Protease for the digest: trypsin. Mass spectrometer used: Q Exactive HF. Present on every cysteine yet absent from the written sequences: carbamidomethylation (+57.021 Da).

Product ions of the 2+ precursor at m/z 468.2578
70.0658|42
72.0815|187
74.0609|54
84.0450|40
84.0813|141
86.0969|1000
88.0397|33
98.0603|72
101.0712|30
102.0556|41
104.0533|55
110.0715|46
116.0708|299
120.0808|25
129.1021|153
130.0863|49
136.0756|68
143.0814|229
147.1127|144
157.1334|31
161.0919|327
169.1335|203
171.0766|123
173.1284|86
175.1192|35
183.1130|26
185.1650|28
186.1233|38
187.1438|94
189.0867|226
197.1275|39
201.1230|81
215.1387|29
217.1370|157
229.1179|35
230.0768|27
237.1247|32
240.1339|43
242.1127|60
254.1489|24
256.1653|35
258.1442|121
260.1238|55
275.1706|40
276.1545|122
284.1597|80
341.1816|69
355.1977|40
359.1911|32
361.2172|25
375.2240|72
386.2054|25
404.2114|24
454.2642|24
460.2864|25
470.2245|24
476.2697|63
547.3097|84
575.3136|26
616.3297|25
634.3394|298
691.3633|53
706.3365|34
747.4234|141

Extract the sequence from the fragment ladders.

The precursor at m/z 468.2578 with charge 2+ has a neutral mass of 934.501 Da.

y ladder, read from the C-terminal end, beginning with water plus a proton (19.018):
y1 147.1127: +128.0949 = K
y2 276.1545: +129.0418 = E
y3 375.2240: +99.0695 = V
y4 476.2697: +101.0457 = T
y5 547.3097: +71.0400 = A
y6 634.3394: +87.0297 = S
y7 747.4234: +113.0840 = L/I
Taking the last y ion from MH+ leaves 188.08 = a gap that could be S + T

These singly charged ions give only part of the sequence: <188.08>LSATVEK. Any L could be I.

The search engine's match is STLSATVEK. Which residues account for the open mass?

Gap 188.08 -> ST (188.080)
The peptide's calculated mass is 934.497 Da.

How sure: 99%
Peak labels: {"147.11": "y1", "276.15": "y2", "375.22": "y3", "476.27": "y4", "547.31": "y5", "634.34": "y6", "747.42": "y7", "189.09": "b2", "129.10": "y1-18", "130.09": "y1-17", "258.14": "y2-18", "616.33": "y6-18", "171.08": "b2-18", "284.16": "b3-18", "161.09": "a2", "173.13": "int(LS-28)", "183.11": "int(LS-18)", "187.14": "int(TL-28)", "197.13": "int(TL-18)", "201.12": "int(LS)", "215.14": "int(TL)", "229.12": "int(VE)", "242.11": "int(SAT-18)", "260.12": "int(SAT)", "359.19": "int(SATV)", "72.08": "Imm-V", "74.06": "Imm-T", "84.05": "Imm-E-18", "84.08": "Imm-K-17", "86.10": "Imm-L/I", "102.06": "Imm-E"}